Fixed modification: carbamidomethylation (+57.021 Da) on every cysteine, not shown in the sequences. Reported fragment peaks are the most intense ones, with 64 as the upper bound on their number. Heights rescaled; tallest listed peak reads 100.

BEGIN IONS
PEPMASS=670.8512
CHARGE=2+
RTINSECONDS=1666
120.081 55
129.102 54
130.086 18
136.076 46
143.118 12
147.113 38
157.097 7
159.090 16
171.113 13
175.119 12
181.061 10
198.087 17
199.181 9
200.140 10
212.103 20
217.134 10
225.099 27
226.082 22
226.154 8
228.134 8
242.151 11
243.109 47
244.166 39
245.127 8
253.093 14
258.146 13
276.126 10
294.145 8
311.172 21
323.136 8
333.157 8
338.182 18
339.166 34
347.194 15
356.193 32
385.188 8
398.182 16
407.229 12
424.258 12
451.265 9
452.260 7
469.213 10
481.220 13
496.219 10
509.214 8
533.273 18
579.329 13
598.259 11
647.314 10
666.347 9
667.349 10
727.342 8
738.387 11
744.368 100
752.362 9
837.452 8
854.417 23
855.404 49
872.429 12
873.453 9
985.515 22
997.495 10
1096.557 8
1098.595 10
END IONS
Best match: QNLIQPNWAEK
Est. probability: 0.70
Close rivals: QNLLQPNWAEK, probability 0.30
Ion assignments (best match):
* 129.102 = y1-H2O
* 130.086 = y1-NH3
* 147.113 = y1
* 159.090 = W immonium
* 200.140 = internal NL-CO
* 212.103 = internal PN
* 225.099 = b2-H2O
* 226.082 = b2-NH3
* 228.134 = internal NL
* 242.151 = internal IQ
* 243.109 = b2
* 258.146 = y2-H2O
* 338.182 = b3-H2O
* 339.166 = b3-NH3
* 347.194 = y3
* 356.193 = b3
* 398.182 = internal PNW
* 451.265 = b4-H2O
* 533.273 = y4
* 579.329 = b5-H2O
* 598.259 = internal PNWAE
* 647.314 = y5
* 727.342 = y6-NH3
* 744.368 = y6
* 854.417 = y7-H2O
* 855.404 = y7-NH3
* 872.429 = y7
* 985.515 = y8
* 1098.595 = y9

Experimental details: The proteins were cleaved with trypsin. Peptides were fragmented with HCD and the spectra were recorded on Q Exactive HF.